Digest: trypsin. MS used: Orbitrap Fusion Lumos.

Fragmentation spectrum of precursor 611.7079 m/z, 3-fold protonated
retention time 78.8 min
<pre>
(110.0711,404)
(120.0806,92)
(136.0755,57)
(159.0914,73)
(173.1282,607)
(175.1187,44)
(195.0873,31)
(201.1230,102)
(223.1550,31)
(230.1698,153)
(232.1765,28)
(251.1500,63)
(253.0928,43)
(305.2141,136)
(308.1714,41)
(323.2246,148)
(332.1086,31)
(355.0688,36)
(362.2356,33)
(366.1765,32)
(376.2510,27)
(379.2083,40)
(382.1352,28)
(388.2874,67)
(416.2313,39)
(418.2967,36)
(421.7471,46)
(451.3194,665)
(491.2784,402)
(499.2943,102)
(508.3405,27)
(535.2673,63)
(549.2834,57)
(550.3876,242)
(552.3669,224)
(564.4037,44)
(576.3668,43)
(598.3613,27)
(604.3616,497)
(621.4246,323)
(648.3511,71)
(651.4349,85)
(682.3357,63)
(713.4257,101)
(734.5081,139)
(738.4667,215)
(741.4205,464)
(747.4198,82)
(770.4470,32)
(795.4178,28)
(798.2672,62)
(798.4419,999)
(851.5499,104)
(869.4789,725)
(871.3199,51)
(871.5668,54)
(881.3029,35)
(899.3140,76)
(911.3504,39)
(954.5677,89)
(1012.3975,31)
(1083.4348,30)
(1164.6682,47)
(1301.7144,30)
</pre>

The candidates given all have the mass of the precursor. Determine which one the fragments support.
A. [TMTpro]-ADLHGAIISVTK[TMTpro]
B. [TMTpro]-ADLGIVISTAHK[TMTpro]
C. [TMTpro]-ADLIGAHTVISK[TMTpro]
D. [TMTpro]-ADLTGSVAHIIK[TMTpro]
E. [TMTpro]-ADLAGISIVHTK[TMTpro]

A - [TMTpro]-ADLHGAIISVTK[TMTpro]. Match counts for b and y ions: 11 for A, 4 for B, 6 for C, 5 for D and 5 for E.

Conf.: secure
Peak labels:
y1 451.3194
y2 552.3669
y3 651.4349
y4 738.4667
y5 851.5499
b1 376.2510
b2 491.2784
b3 604.3616
b4 741.4205
b5 798.4419
b6 869.4789
b9-H2O 1164.6682
a3 576.3668
a4 713.4257
a5 770.4470
int(IS-CO) 173.1282
int(HG) 195.0873
int(IS) 201.1230
int(LH-CO) 223.1550
int(LH) 251.1500
int(LHG) 308.1714
int(DLH) 366.1765
int(LHGA) 379.2083
imm H 110.0711
intact tag 305.2141